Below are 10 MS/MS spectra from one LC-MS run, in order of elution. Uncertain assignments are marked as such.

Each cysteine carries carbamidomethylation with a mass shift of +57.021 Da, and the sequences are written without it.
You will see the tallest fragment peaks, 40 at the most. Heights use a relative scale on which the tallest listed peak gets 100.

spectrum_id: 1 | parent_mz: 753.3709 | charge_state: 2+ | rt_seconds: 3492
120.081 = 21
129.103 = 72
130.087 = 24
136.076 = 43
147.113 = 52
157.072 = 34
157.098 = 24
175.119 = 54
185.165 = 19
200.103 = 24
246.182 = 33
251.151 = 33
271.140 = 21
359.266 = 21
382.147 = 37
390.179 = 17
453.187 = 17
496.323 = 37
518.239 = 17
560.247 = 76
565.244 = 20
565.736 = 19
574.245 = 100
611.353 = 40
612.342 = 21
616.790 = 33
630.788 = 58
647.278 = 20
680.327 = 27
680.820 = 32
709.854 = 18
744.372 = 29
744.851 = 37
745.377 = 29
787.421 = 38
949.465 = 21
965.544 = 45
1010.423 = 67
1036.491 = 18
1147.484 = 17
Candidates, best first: {"[Acetyl]-SPYQEFTDHLVK": "90%"}
Theoretical neutral mass: 1504.7198 Da; Precursor error: +4.9 ppm; Bonds covered: 7 of 11; Source protein: Small ribosomal subunit protein uS5 (RPS2, P15880); Residues: 264-275; Observed mass: 1504.727 Da
Fragment ions: 574.245 [b9++] | 129.103 [y1-H2O] | 1010.423 [b8] | 630.788 [b10++] | 147.113 [y1] | 136.076 [immonium Y] | 611.353 [y5] | 744.851 [precursor-NH3++] | 496.323 [y4] | 246.182 [y2] | 744.372 [precursor-H2O++] | 680.327 [b11++] | 130.087 [y1-NH3] | 359.266 [y3] | 120.081 [immonium F] | 647.278 [b5] | 565.244 [b9-H2O++] | 565.736 [b9-NH3++] | 1147.484 [b9] | 518.239 [b4]

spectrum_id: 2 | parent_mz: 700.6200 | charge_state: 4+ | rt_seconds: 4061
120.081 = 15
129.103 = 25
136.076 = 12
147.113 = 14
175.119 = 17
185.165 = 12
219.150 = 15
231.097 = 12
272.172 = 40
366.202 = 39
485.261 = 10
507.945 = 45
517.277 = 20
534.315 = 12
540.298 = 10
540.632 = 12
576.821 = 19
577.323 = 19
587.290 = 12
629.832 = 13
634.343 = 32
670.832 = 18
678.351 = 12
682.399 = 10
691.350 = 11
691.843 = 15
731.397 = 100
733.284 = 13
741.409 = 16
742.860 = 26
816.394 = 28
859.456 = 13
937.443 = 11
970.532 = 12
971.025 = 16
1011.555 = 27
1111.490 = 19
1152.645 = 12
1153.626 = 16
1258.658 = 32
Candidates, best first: {"TEEQGIPRPLHPPPPPPVQPPQHPR via the M+1 peak": "85%", "something else": "15%"}
Theoretical neutral mass: 2797.4776 Da; Bonds covered: 9 of 24; Source protein: Apoptotic chromatin condensation inducer in the nucleus (ACIN1, Q9UKV3); Residues: 1108-1132; Observed mass: 2798.451 Da (M+1 peak)
Fragment ions: 731.397 [y6] | 272.172 [y2] | 366.202 [y6++] | 1258.658 [b11] | 634.343 [y5] | 517.277 [b14+++] | 577.323 [y10++ iso1] | 576.821 [y10++] | 175.119 [y1] | 971.025 [b18++ iso1] | 629.832 [b11++] | 859.456 [y7] | 231.097 [b2] | 970.532 [b18++]

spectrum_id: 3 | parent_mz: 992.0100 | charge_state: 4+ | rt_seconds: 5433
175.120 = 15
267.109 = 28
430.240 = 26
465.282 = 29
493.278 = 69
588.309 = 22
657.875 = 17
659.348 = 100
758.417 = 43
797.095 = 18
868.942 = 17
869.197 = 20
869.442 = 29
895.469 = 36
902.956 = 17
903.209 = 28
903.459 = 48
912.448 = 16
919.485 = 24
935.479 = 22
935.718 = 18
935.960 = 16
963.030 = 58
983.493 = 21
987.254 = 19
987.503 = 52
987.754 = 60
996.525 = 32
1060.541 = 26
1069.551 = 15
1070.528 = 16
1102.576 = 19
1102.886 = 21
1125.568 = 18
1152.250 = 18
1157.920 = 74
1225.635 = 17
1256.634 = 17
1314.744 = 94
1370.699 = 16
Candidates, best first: {"LIEHPSSSHQMLSEIRPQAIEQVQTQTHVASAPASR via the M+1 peak": "70%", "LIEHPSSSHQMLSEIRPQAIEQVQ[Deamidated]TQTHVASAPASR": "10%", "something else": "20%"}
Source protein: AT-rich interactive domain-containing protein 2 (ARID2, Q68CP9); Residues: 467-502; Observed mass: 3964.011 Da (M+1 peak)
Fragment ions (best match): 659.348 [y7] | 1157.920 [y32+++] | 493.278 [b4] | 987.754 [precursor-NH3++++ iso1] | 987.503 [precursor-NH3++++] | 903.459 [y17-NH3++] | 758.417 [y8] | 895.469 [y9] | 996.525 [y10] | 465.282 [a4] | 267.109 [internal-EH] | 903.209 [y33++++ iso1] | 430.240 [y4] | 588.309 [y6] | 987.254 [precursor-H2O++++] | 1102.576 [b29+++] | 1125.568 [y31+++] | 1225.635 [y12] | 902.956 [y33++++] | 1256.634 [b22++] | 1069.551 [b28+++] | 175.120 [y1]

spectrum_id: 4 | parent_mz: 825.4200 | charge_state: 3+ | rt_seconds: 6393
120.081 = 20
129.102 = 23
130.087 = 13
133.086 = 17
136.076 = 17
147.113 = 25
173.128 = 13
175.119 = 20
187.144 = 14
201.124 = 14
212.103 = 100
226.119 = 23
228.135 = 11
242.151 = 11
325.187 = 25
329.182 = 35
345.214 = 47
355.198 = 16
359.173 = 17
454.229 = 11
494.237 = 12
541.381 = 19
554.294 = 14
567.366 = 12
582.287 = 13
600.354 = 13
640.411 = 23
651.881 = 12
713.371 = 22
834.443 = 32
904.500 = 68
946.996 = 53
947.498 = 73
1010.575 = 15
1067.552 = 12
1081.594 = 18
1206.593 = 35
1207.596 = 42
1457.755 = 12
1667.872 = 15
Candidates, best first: {"PNIEGAPGAPIGN[Deamidated]TFQHVQSLPTK": "40%", "PNIEGAPGAPIGNTFQ[Deamidated]HVQSLPTK": "25%", "PNIEGAPGAPIGNTFQHVQ[Deamidated]SLPTK": "20%"}
Source protein: Protein transport protein Sec31A (SEC31A, O94979); Residues: 1082-1105; Observed mass: 2473.238 Da
Fragment ions (best match): 212.103 [b2] | 947.498 [y18++ iso1] | 946.996 [y18++] | 345.214 [y3] | 329.182 [internal-QSL] | 834.443 [y15++] | 147.113 [y1] | 325.187 [b3] | 129.102 [y1-H2O] | 226.119 [internal-GAP] | 120.081 [immonium F] | 1667.872 [y15] | 554.294 [a6] | 582.287 [b6] | 130.087 [y1-NH3] | 1457.755 [y13] | 454.229 [b4]

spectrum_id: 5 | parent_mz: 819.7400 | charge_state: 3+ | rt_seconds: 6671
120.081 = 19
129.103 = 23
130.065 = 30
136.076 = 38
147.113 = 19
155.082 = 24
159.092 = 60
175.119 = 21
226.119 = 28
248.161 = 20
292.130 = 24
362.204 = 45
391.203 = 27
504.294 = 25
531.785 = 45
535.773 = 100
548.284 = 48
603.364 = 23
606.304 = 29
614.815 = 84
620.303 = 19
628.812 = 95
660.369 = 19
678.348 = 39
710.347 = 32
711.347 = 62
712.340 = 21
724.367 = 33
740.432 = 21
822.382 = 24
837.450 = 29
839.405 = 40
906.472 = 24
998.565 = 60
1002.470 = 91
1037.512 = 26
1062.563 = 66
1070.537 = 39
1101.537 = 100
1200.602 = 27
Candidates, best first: {"GPVHIVHSENWVVYQYWNTK via the M+1 peak": "90%"}
Theoretical neutral mass: 2455.2073 Da; Bonds covered: 13 of 19; Source protein: ER membrane protein complex subunit 1 (EMC1, Q8N766); Residues: 780-799; Observed mass: 2456.198 Da (M+1 peak)
Fragment ions: 535.773 [b10++] | 1101.537 [y8] | 628.812 [b11++] | 1002.470 [y7] | 711.347 [y5] | 159.092 [immonium W] | 548.284 [y4] | 362.204 [y3] | 839.405 [y6] | 1070.537 [b10] | 678.348 [b12++] | 136.076 [immonium Y] | 1200.602 [y9] | 504.294 [b5] | 292.130 [internal-YQ] | 155.082 [b2] | 822.382 [y6-NH3] | 603.364 [b6] | 129.103 [y1-H2O] | 248.161 [y2] | 147.113 [y1] | 620.303 [b11-NH3++]

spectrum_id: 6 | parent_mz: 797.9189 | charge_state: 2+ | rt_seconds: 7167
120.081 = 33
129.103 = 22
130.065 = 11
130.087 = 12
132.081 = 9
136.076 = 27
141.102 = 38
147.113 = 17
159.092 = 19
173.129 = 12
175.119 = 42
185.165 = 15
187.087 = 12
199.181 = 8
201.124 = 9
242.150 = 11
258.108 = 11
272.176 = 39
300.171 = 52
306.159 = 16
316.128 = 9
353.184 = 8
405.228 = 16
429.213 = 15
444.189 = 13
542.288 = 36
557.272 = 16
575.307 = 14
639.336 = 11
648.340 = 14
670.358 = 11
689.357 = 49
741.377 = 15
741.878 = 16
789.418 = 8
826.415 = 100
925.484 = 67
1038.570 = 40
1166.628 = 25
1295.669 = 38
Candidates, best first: {"LWEQLVHFHVMR": "99%"}
Theoretical neutral mass: 1593.8238 Da; Precursor error: -0.4 ppm; Bonds covered: 11 of 11; Source protein: Proteasome assembly chaperone 4 (PSMG4, Q5JS54); Residues: 21-32; Observed mass: 1593.823 Da
Fragment ions: 826.415 [y6] | 925.484 [y7] | 300.171 [b2] | 689.357 [y5] | 175.119 [y1] | 1038.570 [y8] | 272.176 [a2] | 1295.669 [y10] | 542.288 [y4] | 120.081 [immonium F] | 1166.628 [y9] | 159.092 [immonium W] | 306.159 [y2] | 405.228 [y3] | 557.272 [b4] | 741.878 [y11++ iso1] | 741.377 [y11++] | 429.213 [b3] | 648.340 [y10++] | 575.307 [y9-NH3++] | 444.189 [internal-WEQ] | 639.336 [y10-H2O++] | 258.108 [internal-EQ] | 670.358 [b5] | 242.150 [internal-QL] | 316.128 [internal-WE]

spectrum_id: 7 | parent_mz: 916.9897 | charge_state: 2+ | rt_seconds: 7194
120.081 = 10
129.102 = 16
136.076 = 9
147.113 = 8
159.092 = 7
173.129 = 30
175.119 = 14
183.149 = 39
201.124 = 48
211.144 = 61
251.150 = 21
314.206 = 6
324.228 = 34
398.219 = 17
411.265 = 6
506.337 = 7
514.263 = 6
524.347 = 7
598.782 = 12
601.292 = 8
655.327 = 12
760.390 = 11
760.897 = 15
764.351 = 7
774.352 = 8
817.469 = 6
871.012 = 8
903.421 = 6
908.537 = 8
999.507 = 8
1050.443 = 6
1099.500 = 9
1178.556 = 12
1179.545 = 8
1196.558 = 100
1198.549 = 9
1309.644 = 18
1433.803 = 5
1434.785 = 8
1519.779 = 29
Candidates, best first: {"TVIPILPSTFYSHTEK": "99%"}
Theoretical neutral mass: 1831.9720 Da; Precursor error: -3.9 ppm; Bonds covered: 10 of 15; Source protein: Centrosome-associated protein ALMS1 (ALMS1, Q8TCU4); Residues: 1324-1339; Observed mass: 1831.965 Da
Fragment ions: 1196.558 [y10] | 211.144 [internal-IP] | 201.124 [b2] | 183.149 [internal-IP-CO] | 324.228 [internal-IPI] | 173.129 [a2] | 1519.779 [y13] | 1309.644 [y11] | 129.102 [y1-H2O] | 760.897 [y13++ iso1] | 598.782 [y10++] | 655.327 [y11++] | 1178.556 [y10-H2O] | 760.390 [y13++] | 120.081 [immonium F] | 136.076 [immonium Y] | 1099.500 [y9] | 147.113 [y1] | 601.292 [y5] | 1179.545 [y10-NH3] | 524.347 [b5] | 506.337 [b5-H2O] | 764.351 [y6] | 314.206 [b3] | 514.263 [y4] | 411.265 [b4]

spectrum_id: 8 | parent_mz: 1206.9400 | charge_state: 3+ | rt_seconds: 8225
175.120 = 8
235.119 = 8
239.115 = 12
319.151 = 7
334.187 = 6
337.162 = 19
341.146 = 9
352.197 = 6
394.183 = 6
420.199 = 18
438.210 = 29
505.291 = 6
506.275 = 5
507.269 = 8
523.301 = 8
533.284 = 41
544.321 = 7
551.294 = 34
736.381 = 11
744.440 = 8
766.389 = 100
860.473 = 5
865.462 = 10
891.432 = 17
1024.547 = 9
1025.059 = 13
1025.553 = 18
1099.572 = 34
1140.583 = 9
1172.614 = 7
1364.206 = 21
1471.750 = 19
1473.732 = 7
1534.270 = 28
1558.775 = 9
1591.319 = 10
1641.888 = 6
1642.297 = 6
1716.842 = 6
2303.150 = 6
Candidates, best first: {"AQHTLPQDPAIVQSSLGSASASPFQPHVPYSPFR via the M+1 peak": "90%"}
Theoretical neutral mass: 3616.8063 Da; Bonds covered: 13 of 33; Source protein: Protein LSM14 homolog B (LSM14B, Q9BX40); Residues: 85-118; Observed mass: 3617.798 Da (M+1 peak)
Fragment ions: 766.389 [y6] | 533.284 [b5-H2O] | 551.294 [b5] | 1099.572 [y9] | 438.210 [b4] | 1534.270 [y29++] | 1364.206 [y26++] | 1471.750 [y12] | 337.162 [b3] | 420.199 [b4-H2O] | 891.432 [b8] | 239.115 [internal-HT] | 736.381 [y12++] | 865.462 [y7] | 1558.775 [y13] | 341.146 [internal-PQD] | 235.119 [internal-PH] | 523.301 [a5] | 175.120 [y1] | 319.151 [b3-H2O] | 1172.614 [b11] | 1716.842 [y15] | 352.197 [internal-HTL] | 334.187 [internal-PHV] | 506.275 [y4]

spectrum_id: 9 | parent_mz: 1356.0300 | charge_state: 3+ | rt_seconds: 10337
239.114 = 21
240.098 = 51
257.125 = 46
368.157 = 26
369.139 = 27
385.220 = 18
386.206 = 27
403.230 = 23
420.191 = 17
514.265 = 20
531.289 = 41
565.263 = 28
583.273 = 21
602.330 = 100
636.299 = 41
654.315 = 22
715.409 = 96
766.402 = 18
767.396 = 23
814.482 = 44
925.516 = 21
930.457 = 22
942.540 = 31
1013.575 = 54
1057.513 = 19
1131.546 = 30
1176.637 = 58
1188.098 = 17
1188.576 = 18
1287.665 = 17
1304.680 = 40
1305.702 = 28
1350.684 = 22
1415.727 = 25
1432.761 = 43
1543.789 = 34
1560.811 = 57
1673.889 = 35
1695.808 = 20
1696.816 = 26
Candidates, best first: {"QQELTALYQMQHLQYQQFLIQQQYAQVLAQQQK via the M+1 peak": "85%", "something else": "15%"}
Theoretical neutral mass: 4064.0578 Da; Bonds covered: 13 of 32; Source protein: GRB10-interacting GYF protein 2 (GIGYF2, Q6Y7W6); Residues: 613-645; Observed mass: 4065.068 Da (M+1 peak)
Fragment ions: 602.330 [y5] | 715.409 [y6] | 1176.637 [y10] | 1560.811 [y13] | 1013.575 [y9] | 240.098 [b2-NH3] | 257.125 [b2] | 814.482 [y7] | 1432.761 [y12] | 531.289 [y4] | 1304.680 [y11] | 1673.889 [y14] | 1543.789 [y13-NH3] | 942.540 [y8] | 1131.546 [b18-NH3++] | 369.139 [b3-NH3] | 386.206 [y3-NH3] | 368.157 [b3-H2O] | 1696.816 [b14-NH3 iso1] | 1415.727 [y12-NH3] | 403.230 [y3] | 767.396 [b7-NH3] | 654.315 [b6-NH3] | 930.457 [b8-NH3] | 583.273 [b5-NH3] | 925.516 [y8-NH3] | 239.114 [b2-H2O] | 514.265 [y4-NH3] | 1695.808 [b14-NH3] | 766.402 [b7-H2O] | 385.220 [y3-H2O] | 1188.576 [b10-H2O] | 1287.665 [y11-NH3] | 420.191 [internal-QYQ]

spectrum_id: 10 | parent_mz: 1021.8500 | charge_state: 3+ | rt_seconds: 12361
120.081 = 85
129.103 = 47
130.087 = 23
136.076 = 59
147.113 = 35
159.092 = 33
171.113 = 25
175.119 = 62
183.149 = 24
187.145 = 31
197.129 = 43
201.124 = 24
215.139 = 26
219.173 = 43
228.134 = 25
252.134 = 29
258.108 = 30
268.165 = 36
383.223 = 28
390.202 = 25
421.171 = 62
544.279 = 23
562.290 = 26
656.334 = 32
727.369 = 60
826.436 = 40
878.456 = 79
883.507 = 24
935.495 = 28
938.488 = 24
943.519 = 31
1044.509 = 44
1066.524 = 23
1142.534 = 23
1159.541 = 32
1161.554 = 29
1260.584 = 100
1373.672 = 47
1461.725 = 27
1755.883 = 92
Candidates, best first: {"LTAFELVYEQ[Deamidated]IPATLITDSMVAAAMAHR": "55%", "LTAFELVYEQIPATLITDSMVAAAMAHR via the M+1 peak": "35%"}
Source protein: Methylthioribose-1-phosphate isomerase (MRI1, Q9BV20); Residues: 211-238; Observed mass: 3062.528 Da
Fragment ions (best match): 1260.584 [y12] | 1755.883 [y17] | 120.081 [immonium F] | 878.456 [y17++] | 175.119 [y1] | 727.369 [y7] | 136.076 [immonium Y] | 1373.672 [y13] | 1044.509 [y10] | 197.129 [b2-H2O] | 826.436 [y8] | 268.165 [b3-H2O] | 656.334 [y6] | 1159.541 [y11] | 187.145 [a2] | 562.290 [b5] | 215.139 [b2] | 390.202 [internal-FEL] | 171.113 [internal-VA] | 544.279 [b5-H2O]

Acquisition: organism=Homo sapiens. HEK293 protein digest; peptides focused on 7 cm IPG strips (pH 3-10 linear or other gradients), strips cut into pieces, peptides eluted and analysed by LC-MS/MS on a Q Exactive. Conditions of this sample: run type: fraction series; strain: HEK293; material: cells; dose: 250 µg peptide; fraction: 06. Digestion enzyme: trypsin. The technique used to fragment the peptides was HCD.